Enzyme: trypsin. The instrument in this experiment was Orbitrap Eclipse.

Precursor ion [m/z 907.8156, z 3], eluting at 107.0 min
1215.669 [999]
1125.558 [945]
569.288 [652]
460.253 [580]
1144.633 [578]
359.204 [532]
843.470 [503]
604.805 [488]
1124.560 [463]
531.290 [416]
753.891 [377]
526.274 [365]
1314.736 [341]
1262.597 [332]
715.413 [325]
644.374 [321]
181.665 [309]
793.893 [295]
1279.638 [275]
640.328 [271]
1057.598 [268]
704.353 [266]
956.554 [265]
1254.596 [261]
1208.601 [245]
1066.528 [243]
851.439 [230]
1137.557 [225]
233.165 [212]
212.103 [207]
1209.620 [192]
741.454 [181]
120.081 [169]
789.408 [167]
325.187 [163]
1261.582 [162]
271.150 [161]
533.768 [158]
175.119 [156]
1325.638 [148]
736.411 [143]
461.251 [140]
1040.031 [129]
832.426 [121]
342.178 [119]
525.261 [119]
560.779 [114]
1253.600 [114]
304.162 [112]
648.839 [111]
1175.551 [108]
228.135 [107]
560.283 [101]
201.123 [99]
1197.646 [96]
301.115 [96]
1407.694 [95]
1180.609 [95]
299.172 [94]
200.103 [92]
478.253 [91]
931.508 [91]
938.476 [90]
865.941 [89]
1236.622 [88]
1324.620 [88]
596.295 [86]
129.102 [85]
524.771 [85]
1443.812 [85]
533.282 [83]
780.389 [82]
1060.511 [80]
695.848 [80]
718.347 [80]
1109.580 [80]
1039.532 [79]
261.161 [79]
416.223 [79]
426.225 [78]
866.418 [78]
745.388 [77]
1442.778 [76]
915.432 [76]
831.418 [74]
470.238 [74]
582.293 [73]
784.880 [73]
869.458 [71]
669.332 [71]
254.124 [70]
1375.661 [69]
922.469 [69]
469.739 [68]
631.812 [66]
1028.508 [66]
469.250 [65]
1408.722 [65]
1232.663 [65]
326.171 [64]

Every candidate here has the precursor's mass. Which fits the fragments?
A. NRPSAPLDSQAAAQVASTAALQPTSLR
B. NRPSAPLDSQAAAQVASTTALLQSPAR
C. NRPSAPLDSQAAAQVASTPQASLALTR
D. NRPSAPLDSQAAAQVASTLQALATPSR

D, that is, NRPSAPLDSQAAAQVASTLQALATPSR.

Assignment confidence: 99%
Ion assignments:
175.119: y(1)
200.103: internal-QA
228.135: internal-QV
254.124: b(2)-NH3
271.150: b(2)
299.172: internal-AQV
326.171: internal-PLD
342.178: y(3)-NH3
359.204: y(3)
426.225: b(8)++
460.253: y(4)
469.739: b(9)++
470.238: b(9)++ isotope
525.261: b(10)-NH3++
526.274: b(5)
531.290: y(5)
533.768: b(10)++
560.283: b(11)-H2O++
560.779: b(11)-NH3++
569.288: b(11)++
596.295: b(12)-NH3++
604.805: b(12)++
631.812: b(13)-NH3++
640.328: b(13)++
644.374: y(6)
695.848: b(14)-NH3++
704.353: b(14)++
715.413: y(7)
736.411: b(7)
753.891: b(15)++
789.408: b(16)++
843.470: y(8)
851.439: b(8)
938.476: b(9)
956.554: y(9)
1039.532: b(21)++
1040.031: b(21)++ isotope
1057.598: y(10)
1066.528: b(10)
1137.557: b(11)
1144.633: y(11)
1180.609: a(12)
1197.646: y(12)-H2O
1208.601: b(12)
1215.669: y(12)
1279.638: b(13)
1314.736: y(13)
1407.694: b(14)